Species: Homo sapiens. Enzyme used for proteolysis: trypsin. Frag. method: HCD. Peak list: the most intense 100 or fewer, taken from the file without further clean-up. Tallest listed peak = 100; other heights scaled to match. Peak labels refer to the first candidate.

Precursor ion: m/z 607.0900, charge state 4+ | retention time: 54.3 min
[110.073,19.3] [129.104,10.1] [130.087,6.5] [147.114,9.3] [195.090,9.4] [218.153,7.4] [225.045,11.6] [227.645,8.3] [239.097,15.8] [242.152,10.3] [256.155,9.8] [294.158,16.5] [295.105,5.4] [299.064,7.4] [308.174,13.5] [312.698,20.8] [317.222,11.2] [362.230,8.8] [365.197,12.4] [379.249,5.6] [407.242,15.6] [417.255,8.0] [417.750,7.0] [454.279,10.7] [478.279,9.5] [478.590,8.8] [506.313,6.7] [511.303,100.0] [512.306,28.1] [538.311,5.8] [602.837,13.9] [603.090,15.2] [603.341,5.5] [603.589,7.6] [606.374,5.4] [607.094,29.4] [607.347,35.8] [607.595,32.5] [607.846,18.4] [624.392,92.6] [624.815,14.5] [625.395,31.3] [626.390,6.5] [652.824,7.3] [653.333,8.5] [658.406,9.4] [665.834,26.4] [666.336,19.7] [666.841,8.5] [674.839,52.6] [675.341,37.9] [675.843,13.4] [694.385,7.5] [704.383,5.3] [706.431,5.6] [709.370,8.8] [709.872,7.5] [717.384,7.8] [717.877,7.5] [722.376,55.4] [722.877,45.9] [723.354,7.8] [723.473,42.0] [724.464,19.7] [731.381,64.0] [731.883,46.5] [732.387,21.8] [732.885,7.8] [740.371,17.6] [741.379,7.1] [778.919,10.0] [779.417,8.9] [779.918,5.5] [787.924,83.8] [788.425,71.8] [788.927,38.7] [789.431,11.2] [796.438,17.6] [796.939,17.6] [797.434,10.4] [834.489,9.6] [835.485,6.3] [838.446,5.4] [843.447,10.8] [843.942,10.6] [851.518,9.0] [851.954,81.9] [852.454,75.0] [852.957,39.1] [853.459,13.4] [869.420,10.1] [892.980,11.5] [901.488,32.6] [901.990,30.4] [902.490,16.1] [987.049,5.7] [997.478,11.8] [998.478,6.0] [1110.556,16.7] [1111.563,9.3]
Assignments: 511.303 y5, 624.392 y6, 787.924 b14++, 851.954 b15++, 852.454 b15++ isotope, 788.425 b14++ isotope, 731.381 b13++, 722.376 b13-H2O++, 674.839 b12++, 731.883 b13++ isotope, 722.877 b13-H2O++ isotope, 852.957 b15++ 2nd isotope, 788.927 b14++ 2nd isotope, 675.341 b12++ isotope, 607.347 p++++ isotope, 901.488 b16++, 607.595 p++++ 2nd isotope, 625.395 y6 isotope, 901.990 b16++ isotope, 607.094 p++++, 512.306 y5 isotope, 665.834 b12-H2O++, 732.387 b13++ 2nd isotope, 312.698 y6++, 666.336 b12-H2O++ isotope, 110.073 Imm-H, 607.846 p++++ 3rd isotope, 740.371 b7, 1110.556 b10, 294.158 internal GHV, 902.490 b16++ 2nd isotope, 407.242 internal VLGH, 603.090 p-NH3++++ isotope, 602.837 p-NH3++++, 308.174 internal LGH, 853.459 b15++ 3rd isotope, 675.843 b12++ 2nd isotope, 365.197 internal GHVA, 997.478 b9, 892.980 b16-NH3++, 317.222 y3, 789.431 b14++ 3rd isotope, 843.447 b15-NH3++, 454.279 y4, 843.942 b15-NH3++ isotope, 242.152 internal QI, 869.420 b8, 129.104 y1-H2O, 778.919 b14-H2O++, 256.155 y5++, 834.489 y8-NH3, 195.090 internal GH, 658.406 y12++, 1111.563 b10 isotope, 147.114 y1, 851.518 y8, 779.417 b14-H2O++ isotope, 362.230 y7++, 666.841 b12-H2O++ 2nd isotope, 227.645 y4++, 723.354 b7-NH3, 732.885 b13++ 3rd isotope, 603.589 p-NH3++++ 3rd isotope, 218.153 y2, 741.379 b7 isotope, 417.750 y8-NH3++, 130.087 y1-NH3, 835.485 y8-NH3 isotope, 998.478 b9 isotope, 538.311 b5, 706.431 y7-NH3, 779.918 b14-H2O++ 2nd isotope, 603.341 p-NH3++++ 2nd isotope
Best hit: NPRGLSDEQIHTILQVLGHVAK
Certainty: 0.90
Other candidates: none in contention
Modifications: none | Formula: C106H177N33O32 | Error: +2.9 ppm | Protein match: E3 ubiquitin-protein ligase RNF25 (RNF25, Q96BH1) | Position in protein: 85-106 | Protein's organism: Homo sapiens | Neutral mass: 2424.331 Da